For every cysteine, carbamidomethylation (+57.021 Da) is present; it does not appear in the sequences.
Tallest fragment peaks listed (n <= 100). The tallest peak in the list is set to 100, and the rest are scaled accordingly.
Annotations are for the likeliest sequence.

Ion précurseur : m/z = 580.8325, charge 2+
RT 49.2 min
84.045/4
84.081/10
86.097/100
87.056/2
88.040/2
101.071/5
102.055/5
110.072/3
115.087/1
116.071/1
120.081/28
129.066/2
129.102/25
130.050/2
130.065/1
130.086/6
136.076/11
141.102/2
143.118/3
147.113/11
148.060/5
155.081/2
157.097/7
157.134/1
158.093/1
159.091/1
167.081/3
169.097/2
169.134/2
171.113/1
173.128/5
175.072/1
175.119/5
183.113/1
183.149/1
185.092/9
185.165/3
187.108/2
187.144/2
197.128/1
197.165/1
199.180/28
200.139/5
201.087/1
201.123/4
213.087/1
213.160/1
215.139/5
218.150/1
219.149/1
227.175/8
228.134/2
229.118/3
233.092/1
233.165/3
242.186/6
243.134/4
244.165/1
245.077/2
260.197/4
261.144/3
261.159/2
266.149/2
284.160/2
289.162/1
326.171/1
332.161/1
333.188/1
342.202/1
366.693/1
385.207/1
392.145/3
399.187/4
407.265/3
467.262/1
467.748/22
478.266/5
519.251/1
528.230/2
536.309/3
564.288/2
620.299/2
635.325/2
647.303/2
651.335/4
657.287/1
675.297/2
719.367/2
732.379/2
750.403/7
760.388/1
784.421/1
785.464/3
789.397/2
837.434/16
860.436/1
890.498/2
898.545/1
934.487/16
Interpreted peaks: y1 147.113 | y2 260.197 | y3 407.265 | y4 536.309 | y5 651.335 | y5++ 326.171 | y6 750.403 | y7 837.434 | y8 934.487 | y8++ 467.748 | b2 227.175 | y1-H2O 129.102 | y1-NH3 130.086 | y2-H2O 242.186 | a2 199.180 | PS-CO internal 157.097 | PS-H2O internal 167.081 | SV-H2O internal 169.097 | PS internal 185.092 | SV internal 187.108 | FL-CO internal 233.165 | DE internal 245.077 | FL internal 261.159 | PSV-H2O internal 266.149 | PSV internal 284.160 | DEF internal 392.145 | PSVD internal 399.187 | PSVDE internal 528.230 | PSVDEF internal 675.297 | imm(E-H2O) 84.045 | imm(K-NH3) 84.081 | imm(L/I) 86.097 | imm(D) 88.040 | imm(E) 102.055 | imm(F) 120.081
Potential peptides:
1. LLPSVDEFLK, probability 99%
Mods: none | Formula: C55H89N11O16 | Calculated monoisotopic mass: 1159.6489 Da | Share of listed intensity explained: 71% | Species: Coprothermobacter proteolyticus | Observed mass: 1159.650 Da | Order not shown by the fragments: none

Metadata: Protein cleavage by trypsin. Acquisition: HCD on Q Exactive.